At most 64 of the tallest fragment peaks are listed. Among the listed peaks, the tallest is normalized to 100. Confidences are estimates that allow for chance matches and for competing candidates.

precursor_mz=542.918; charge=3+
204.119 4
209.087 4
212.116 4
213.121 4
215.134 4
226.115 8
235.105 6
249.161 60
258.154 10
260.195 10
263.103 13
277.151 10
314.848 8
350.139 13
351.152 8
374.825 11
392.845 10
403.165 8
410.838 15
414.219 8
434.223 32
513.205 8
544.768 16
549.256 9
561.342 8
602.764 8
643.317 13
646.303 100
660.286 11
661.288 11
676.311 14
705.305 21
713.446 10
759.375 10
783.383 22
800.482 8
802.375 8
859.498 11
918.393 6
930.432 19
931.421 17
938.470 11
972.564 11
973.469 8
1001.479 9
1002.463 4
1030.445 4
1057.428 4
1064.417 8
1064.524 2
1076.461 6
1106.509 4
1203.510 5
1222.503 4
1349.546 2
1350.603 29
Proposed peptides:
- YIFDSAFHPDTGEK, 0.99
Modifications: none
Formula: C75H103N17O24
Calculated mass: 1625.7362 Da
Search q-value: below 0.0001
Precursor neutral mass: 1625.732 Da
Order taken from the database: Y1-I2, D4-S5, F7-H8, T11-G12, E13-K14
Peak annotations: y6 = 646.303, a2 = 249.161, y4 = 434.223, y12 = 1350.603, y8 = 930.432, b12(2+) = 676.311, FD internal = 263.103, b2 = 277.151, y9 = 1001.479, y5 = 549.256, y11 = 1203.510

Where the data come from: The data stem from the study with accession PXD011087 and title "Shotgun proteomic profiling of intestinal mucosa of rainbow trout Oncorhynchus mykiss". The sample was prepared from Oncorhynchus mykiss. Conditions of this sample: material: posterior intestinal mucosa; treatment: Yersinia ruckeri biotype 2 (A7959-11) bath exposure; time: 3 days post exposure; extract: FASP tryptic digest. The digesting enzyme was trypsin. Data acquired on TripleTOF 5600.